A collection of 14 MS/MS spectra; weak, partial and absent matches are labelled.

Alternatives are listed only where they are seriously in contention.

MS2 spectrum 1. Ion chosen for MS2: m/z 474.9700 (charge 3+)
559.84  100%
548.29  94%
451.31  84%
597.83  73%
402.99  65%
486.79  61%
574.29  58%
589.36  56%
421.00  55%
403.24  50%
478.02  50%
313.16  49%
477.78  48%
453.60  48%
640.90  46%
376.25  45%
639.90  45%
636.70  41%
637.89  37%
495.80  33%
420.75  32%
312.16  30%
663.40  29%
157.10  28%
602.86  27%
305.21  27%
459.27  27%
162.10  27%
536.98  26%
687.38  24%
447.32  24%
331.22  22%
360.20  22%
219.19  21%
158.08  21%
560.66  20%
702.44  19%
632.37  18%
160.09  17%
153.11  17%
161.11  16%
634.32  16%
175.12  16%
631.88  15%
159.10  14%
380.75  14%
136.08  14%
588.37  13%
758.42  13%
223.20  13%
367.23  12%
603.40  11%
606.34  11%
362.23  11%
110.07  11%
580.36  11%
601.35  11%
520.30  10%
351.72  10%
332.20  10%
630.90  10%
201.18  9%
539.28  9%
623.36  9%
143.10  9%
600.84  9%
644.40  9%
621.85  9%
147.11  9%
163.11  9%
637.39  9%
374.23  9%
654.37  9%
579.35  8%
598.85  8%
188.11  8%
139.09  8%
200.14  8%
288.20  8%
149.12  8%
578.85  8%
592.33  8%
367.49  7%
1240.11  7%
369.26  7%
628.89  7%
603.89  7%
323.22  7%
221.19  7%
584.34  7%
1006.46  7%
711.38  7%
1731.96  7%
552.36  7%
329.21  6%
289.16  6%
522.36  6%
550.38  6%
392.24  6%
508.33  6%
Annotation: -
Peptide: unknown

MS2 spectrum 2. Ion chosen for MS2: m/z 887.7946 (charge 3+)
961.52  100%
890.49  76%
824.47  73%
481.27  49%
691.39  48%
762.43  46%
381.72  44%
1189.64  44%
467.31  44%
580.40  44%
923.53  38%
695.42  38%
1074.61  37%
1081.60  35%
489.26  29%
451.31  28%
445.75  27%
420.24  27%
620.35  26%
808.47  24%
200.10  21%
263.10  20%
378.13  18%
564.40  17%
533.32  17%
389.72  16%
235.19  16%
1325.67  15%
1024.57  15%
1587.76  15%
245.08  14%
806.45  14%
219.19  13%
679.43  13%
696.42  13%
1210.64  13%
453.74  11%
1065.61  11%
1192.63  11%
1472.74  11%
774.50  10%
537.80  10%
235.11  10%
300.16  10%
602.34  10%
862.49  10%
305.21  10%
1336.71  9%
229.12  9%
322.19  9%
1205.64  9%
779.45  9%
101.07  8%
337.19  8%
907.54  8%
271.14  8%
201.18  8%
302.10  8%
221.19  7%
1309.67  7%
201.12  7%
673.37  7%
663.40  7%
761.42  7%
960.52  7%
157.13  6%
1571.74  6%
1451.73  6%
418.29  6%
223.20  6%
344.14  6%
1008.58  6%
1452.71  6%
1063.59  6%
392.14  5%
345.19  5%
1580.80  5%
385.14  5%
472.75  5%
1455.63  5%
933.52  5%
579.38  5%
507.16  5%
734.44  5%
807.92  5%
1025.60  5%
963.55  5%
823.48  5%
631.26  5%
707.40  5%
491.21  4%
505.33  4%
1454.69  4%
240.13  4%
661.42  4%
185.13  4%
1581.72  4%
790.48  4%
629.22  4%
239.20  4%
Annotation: -
Peptide: unassigned

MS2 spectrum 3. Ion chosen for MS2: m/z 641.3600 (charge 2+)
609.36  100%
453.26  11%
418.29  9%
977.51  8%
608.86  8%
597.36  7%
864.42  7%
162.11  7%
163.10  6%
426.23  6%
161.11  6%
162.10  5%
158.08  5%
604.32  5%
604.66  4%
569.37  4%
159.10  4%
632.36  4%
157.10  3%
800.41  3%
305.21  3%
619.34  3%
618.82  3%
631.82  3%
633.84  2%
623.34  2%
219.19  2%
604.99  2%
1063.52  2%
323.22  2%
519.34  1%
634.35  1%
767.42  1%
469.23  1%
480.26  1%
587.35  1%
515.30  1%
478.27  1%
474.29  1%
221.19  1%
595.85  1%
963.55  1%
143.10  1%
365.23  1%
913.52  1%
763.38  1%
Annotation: y5 at 515.30; y7 at 763.38; y8 at 864.42; b1 at 418.29; b2 at 519.34; b4 at 767.42; b6 at 963.55; p-CH4SO^2 at 609.36; p-H2O^2 at 632.36; tag ion at 305.21
Peptide: [iTRAQ8plex]-ITTM[Oxidation]PVSGR
Confidence: medium

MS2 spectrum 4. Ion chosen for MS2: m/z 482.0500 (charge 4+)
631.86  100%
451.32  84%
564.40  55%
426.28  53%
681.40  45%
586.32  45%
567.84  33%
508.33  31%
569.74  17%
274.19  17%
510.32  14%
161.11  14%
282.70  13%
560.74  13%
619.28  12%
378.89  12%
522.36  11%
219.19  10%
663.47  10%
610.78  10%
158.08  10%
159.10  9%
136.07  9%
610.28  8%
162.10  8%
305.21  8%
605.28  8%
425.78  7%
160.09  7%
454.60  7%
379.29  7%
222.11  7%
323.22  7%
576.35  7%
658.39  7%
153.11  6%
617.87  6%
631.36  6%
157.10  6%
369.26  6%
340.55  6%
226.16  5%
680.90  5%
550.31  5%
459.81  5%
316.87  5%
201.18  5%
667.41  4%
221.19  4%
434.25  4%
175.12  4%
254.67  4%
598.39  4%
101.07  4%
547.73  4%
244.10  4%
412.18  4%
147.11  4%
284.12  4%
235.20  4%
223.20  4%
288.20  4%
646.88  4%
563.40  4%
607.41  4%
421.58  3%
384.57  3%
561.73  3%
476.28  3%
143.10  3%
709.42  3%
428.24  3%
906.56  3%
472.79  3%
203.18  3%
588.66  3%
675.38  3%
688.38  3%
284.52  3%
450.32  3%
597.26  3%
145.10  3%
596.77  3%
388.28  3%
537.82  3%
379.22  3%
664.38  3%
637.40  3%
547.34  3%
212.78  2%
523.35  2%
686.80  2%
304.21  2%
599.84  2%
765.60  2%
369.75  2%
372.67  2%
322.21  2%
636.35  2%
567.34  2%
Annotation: y1 at 451.32; y1^2 at 226.16; y2 at 564.40; y2^2 at 282.70; y3 at 663.47; y5 at 906.56; y7^2 at 537.82; b1^2 at 369.26; b2^2 at 426.28; b4^2 at 510.32; b5^2 at 567.84; b6^2 at 631.86; b7^2 at 681.40; y2-NH3^2 at 274.19; internal PADQ at 412.18; immonium Q at 101.07; tag ion at 305.21
Peptide: [iTRAQ8plex]-K[iTRAQ8plex]NPADQVLK[iTRAQ8plex]
Confidence: fairly high

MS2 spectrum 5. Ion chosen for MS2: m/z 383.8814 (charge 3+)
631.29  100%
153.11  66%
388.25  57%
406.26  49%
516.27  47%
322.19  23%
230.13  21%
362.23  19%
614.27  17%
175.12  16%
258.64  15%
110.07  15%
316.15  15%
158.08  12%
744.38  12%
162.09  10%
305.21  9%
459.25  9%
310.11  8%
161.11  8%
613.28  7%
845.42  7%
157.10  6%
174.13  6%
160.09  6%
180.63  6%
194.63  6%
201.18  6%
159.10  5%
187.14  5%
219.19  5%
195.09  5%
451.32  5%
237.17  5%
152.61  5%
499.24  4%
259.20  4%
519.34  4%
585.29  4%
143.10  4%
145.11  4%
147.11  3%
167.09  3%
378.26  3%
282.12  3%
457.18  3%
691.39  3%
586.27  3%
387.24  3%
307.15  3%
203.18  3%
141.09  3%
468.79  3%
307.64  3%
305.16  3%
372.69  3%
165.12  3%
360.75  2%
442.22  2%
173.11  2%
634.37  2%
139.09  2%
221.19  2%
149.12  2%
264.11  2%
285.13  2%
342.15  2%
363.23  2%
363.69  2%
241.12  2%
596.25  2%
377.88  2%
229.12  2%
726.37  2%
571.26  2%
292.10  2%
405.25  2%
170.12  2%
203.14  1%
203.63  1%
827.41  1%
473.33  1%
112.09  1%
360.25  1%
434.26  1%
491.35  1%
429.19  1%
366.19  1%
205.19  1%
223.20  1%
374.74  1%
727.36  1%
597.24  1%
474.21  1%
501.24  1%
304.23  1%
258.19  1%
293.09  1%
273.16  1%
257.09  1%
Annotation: -
Peptide: no reliable match

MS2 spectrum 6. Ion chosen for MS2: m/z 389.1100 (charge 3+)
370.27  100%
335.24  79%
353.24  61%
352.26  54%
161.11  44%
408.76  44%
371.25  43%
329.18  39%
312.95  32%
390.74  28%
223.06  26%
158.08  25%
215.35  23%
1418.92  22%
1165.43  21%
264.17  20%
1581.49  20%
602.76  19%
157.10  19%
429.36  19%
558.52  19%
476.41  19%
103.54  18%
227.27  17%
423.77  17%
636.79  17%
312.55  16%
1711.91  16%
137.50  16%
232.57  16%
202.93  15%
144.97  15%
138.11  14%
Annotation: -
Peptide: no peptide assigned

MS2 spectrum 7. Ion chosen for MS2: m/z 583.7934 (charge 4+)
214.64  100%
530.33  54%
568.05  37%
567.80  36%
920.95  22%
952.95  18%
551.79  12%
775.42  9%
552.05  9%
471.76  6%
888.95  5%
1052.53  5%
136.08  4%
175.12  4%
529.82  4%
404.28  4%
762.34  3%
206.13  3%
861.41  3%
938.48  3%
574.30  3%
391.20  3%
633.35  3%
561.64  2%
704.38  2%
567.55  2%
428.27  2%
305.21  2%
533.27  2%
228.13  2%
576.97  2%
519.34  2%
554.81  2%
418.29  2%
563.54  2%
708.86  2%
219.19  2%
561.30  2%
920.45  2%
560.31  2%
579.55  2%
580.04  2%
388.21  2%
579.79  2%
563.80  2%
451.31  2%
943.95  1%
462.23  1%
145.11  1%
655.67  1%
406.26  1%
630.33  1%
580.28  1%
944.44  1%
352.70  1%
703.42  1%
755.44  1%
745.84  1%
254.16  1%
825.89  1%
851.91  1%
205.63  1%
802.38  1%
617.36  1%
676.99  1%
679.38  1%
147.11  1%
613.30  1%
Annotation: y1 at 175.12; y3 at 428.27; y3^2 at 214.64; y5 at 630.33; b1 at 406.26; b2 at 519.34; b9^2 at 745.84; b10^2 at 802.38; b11^2 at 851.91; b13^2 at 952.95; y3-NH3^2 at 206.13; y5-NH3 at 613.30; b13-H2O^2 at 943.95; b13-NH3^2 at 944.44; p-CH4SO^4 at 567.80; immonium Y at 136.08; tag ion at 305.21; p-CH4SO^4+i at 568.05
Peptide: [iTRAQ8plex]-TLM[Oxidation]EYDRNM[Oxidation]LVSDPRR
Confidence: low

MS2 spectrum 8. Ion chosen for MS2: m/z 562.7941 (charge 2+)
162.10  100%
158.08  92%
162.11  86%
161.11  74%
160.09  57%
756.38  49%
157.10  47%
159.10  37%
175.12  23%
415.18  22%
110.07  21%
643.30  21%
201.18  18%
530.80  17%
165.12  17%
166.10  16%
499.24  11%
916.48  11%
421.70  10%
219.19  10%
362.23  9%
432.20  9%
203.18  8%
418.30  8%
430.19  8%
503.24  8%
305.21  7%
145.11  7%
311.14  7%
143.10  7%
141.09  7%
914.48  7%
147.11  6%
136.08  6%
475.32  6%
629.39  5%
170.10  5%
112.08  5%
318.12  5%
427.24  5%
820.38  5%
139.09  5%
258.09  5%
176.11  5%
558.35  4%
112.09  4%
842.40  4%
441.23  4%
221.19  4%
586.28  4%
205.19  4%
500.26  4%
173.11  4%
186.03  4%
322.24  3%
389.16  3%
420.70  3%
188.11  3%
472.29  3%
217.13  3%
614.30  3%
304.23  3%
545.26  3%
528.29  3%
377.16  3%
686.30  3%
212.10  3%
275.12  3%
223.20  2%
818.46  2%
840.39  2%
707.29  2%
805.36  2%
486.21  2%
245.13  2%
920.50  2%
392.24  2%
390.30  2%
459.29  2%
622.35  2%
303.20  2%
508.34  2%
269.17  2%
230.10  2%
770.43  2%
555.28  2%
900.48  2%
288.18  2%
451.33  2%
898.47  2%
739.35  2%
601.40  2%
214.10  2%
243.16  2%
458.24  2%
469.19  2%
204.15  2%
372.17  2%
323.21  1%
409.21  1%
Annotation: y1 at 175.12; y3 at 432.20; y4 at 503.24; y6 at 707.29; b1 at 418.30; b2 at 475.32; b3 at 622.35; y2-NH3 at 318.12; y3-NH3 at 415.18; y4-NH3 at 486.21; y5-CH4SO at 586.28; y6-CH4SO at 643.30; b3-CH4SO at 558.35; b4-CH4SO at 629.39; a1 at 390.30; p-CH4SO^2 at 530.80; immonium R-NH3 at 112.09; tag ion at 305.21
Peptide: [iTRAQ8plex]-LGM[Oxidation]APC[Carbamidomethyl]R
Confidence: medium

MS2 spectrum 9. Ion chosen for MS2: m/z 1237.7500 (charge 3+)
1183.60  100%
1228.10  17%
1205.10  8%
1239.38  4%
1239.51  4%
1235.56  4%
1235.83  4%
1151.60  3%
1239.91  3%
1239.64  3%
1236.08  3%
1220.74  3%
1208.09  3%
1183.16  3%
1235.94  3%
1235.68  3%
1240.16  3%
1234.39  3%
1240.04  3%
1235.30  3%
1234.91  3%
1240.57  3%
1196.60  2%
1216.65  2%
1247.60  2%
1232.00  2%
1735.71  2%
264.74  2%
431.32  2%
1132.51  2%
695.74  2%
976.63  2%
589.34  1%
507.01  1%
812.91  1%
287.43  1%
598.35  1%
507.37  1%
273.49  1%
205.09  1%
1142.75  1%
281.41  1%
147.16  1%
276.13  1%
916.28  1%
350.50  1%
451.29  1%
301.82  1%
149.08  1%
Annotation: -
Peptide: no confident match

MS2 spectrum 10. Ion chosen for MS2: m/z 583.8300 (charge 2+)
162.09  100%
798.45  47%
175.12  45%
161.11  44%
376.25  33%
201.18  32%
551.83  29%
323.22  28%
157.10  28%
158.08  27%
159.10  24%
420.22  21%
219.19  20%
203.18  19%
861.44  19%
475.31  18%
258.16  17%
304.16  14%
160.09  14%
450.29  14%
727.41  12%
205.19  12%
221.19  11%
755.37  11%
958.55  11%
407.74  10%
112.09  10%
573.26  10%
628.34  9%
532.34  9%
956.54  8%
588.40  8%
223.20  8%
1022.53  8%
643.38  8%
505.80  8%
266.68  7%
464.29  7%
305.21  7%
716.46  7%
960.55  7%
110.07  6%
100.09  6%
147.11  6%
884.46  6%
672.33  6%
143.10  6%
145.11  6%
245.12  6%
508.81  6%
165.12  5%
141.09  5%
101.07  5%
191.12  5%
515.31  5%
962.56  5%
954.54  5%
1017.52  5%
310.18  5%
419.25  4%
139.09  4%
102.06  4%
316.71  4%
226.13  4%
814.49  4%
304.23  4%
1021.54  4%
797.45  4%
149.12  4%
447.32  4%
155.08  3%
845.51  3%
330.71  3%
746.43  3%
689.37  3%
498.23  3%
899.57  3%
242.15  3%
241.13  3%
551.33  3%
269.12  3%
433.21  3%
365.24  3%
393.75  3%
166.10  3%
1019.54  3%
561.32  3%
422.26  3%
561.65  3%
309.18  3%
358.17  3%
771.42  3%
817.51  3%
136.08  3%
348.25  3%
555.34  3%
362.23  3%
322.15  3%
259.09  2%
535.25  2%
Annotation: y1 at 175.12; y2 at 322.15; b1 at 376.25; b2 at 475.31; b3 at 588.40; b4 at 716.46; b5 at 845.51; y2-CH4SO at 258.16; y5-CH4SO at 628.34; y6-CH4SO at 727.41; a1 at 348.25; a2 at 447.32; a5 at 817.51; p-CH4SO^2 at 551.83; immonium Q at 101.07; immonium E at 102.06; immonium R-NH3 at 112.09; tag ion at 305.21
Peptide: [iTRAQ8plex]-AVLQEM[Oxidation]R
Confidence: medium

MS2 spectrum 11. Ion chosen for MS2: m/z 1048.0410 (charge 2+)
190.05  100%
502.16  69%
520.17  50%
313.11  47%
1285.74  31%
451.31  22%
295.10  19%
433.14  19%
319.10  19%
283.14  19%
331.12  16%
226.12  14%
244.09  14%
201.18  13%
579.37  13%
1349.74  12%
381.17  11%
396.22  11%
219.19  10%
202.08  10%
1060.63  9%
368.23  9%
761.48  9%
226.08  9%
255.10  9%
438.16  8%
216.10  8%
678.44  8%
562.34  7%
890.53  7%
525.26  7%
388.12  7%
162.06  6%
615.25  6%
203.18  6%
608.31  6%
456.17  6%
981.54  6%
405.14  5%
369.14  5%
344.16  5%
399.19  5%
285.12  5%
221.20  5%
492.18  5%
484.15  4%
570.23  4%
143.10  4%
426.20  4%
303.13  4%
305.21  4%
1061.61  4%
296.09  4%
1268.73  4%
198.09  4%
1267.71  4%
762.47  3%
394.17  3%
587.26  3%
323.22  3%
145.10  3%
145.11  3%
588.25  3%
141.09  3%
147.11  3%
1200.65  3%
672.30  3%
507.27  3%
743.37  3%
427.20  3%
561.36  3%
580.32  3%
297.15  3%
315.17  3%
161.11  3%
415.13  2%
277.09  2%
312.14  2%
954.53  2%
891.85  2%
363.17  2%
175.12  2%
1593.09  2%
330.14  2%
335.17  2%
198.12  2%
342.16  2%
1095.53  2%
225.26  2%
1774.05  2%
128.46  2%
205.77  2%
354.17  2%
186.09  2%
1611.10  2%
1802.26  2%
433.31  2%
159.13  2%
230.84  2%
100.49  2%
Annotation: y1 at 451.31; y2 at 579.37; y3 at 678.44; y5 at 954.53; y9 at 1349.74; b1 at 190.05; b2 at 319.10; b3 at 433.14; b4 at 520.17; y1-H2O at 433.31; y2-NH3 at 562.34; y4-CH4SO at 761.48; y5-CH4SO at 890.53; y7-CH4SO at 1060.63; y9-CH4SO at 1285.74; b2-CH4SO at 255.10; b3-CH4SO at 369.14; b3-H2O at 415.13; b4-CH4SO at 456.17; b4-H2O at 502.16; b5-H2O at 615.25; a1 at 162.06; a3 at 405.14; a4 at 492.18; internal QG at 186.09; internal PQ-CO at 198.12; internal NS at 202.08; internal EN-CO at 216.10; internal EN-H2O at 226.08; internal PQ at 226.12; internal EN at 244.09; internal EM[Oxidation] at 277.09; internal PQG at 283.14; internal NSL-H2O at 297.15; internal ENS-H2O at 313.11; internal NSL at 315.17; internal ENS at 331.12; internal IPQG at 396.22; internal PQGIE at 525.26; internal PQGIEM[Oxidation] at 672.30; tag ion at 305.21
Peptide: [Acetyl]-M[Oxidation]ENSLIPQGIEM[Oxidation]VQK[iTRAQ8plex]
Confidence: fairly high

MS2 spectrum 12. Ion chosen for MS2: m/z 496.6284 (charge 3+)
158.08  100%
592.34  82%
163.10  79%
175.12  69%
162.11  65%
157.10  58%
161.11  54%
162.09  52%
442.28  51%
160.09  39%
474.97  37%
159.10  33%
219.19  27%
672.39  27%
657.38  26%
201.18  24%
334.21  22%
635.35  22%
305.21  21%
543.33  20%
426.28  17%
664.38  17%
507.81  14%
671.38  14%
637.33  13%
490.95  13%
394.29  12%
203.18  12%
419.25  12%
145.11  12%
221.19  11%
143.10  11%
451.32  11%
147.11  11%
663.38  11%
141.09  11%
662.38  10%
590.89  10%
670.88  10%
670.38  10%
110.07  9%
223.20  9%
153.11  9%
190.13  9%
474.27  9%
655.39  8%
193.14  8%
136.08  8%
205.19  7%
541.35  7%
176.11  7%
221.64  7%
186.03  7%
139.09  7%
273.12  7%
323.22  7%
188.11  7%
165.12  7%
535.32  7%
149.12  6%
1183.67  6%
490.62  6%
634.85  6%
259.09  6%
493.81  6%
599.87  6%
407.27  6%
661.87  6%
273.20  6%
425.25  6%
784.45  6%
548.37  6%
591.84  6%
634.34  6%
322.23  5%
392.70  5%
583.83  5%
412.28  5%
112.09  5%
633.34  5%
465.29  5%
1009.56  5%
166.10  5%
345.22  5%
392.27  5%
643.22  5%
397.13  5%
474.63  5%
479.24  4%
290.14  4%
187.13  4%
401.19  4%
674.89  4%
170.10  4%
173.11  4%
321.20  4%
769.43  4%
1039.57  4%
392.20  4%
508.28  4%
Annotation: y1 at 175.12; y2 at 290.14; y4 at 474.27; y5 at 637.33; y6^2 at 535.32; b1 at 419.25; b2^2 at 426.28; b3^2 at 507.81; b4^2 at 543.33; b5^2 at 599.87; b6^2 at 657.38; y2-NH3 at 273.12; p-H2O^3 at 490.62; p-NH3^3 at 490.95; immonium R-NH3 at 112.09; immonium Y at 136.08
Peptide: [iTRAQ8plex]-NK[iTRAQ8plex]YAIDR
Confidence: fairly high

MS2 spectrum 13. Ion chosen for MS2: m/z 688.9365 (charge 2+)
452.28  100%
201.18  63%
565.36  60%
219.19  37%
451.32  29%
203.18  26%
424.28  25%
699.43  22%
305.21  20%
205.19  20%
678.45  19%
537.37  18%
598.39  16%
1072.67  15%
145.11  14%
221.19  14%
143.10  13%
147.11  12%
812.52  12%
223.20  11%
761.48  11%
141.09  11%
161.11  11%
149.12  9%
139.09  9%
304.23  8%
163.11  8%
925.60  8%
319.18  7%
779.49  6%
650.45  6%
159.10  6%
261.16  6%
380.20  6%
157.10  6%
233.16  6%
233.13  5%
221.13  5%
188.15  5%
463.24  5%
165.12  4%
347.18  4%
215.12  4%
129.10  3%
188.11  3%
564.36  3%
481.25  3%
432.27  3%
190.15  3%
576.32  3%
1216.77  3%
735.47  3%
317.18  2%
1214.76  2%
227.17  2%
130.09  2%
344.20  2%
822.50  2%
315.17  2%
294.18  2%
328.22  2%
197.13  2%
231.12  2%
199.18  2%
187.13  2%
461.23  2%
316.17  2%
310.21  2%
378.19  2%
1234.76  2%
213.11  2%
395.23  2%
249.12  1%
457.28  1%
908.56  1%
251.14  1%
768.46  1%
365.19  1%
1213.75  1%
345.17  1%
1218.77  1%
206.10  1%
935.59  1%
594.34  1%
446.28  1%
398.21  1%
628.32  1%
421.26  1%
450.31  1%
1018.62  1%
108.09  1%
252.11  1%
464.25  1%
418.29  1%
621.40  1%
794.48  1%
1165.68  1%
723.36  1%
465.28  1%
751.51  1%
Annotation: y1 at 451.32; y2 at 565.36; y3 at 678.45; b4 at 699.43; b5 at 812.52; tag ion at 305.21
Peptide: [iTRAQ8plex]-PLPSLNK[iTRAQ8plex]
Confidence: very low
Alternatives: [iTRAQ8plex]-IPPSLNK[iTRAQ8plex] [very low]

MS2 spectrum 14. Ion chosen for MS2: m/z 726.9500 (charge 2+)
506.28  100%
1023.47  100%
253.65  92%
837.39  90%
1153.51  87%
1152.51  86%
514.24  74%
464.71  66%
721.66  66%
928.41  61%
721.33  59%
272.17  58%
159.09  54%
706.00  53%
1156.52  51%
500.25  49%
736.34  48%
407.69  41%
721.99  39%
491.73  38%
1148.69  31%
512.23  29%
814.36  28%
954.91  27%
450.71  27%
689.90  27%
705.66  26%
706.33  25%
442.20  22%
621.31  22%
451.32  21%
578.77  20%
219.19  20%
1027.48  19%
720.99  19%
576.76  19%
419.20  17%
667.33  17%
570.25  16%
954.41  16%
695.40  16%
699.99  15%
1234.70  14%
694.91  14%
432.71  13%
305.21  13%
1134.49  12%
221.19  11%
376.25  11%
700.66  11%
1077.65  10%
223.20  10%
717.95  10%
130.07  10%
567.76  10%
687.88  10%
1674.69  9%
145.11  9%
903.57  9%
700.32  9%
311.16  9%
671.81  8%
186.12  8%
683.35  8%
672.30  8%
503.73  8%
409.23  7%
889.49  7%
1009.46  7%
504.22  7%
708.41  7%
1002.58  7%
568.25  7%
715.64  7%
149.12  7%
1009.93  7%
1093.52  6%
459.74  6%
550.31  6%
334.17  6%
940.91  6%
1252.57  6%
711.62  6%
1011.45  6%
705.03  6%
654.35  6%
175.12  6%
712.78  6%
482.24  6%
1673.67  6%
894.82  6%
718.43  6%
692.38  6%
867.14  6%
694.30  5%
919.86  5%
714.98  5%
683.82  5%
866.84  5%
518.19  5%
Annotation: -
Peptide: unassigned

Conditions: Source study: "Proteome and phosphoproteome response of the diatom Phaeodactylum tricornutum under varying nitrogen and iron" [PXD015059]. The sample analysed here came from Phaeodactylum tricornutum. enzyme=trypsin. Measurements were performed with LTQ Orbitrap Velos as the instrument.